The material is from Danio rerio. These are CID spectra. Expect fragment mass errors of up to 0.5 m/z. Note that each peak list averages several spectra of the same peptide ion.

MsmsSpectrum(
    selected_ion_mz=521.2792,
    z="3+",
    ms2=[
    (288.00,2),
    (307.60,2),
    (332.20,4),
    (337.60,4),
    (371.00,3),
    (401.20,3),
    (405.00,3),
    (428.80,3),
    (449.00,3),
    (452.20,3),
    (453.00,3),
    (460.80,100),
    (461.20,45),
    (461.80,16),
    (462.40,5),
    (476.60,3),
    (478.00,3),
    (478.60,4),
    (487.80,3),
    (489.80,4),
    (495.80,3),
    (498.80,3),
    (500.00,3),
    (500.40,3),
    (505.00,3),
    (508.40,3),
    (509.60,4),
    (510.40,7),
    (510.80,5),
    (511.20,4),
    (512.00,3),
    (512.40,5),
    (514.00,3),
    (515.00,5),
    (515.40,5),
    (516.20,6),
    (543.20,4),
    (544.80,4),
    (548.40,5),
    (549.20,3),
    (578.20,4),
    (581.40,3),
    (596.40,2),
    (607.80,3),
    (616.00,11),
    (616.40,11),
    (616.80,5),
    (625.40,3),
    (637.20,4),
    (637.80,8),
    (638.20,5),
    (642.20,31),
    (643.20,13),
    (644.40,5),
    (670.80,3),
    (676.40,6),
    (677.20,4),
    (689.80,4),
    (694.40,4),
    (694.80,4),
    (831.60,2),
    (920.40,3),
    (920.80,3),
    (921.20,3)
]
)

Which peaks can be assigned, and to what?
y4 at 548.40, y5 +Q at 676.40, y7++ +PF at 460.80, y10++ +PNV at 616.00, b3 +ALM[+15.9949] at 332.20, b5 +PN at 543.20, b6 +V at 642.20, b11++ at 637.80, b6 iso1 at 643.20

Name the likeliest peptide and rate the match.
ALM[+15.9949]PNVPFQM[+15.9949]LLR - firm

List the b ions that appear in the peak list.
b3, b5, b6 and b11.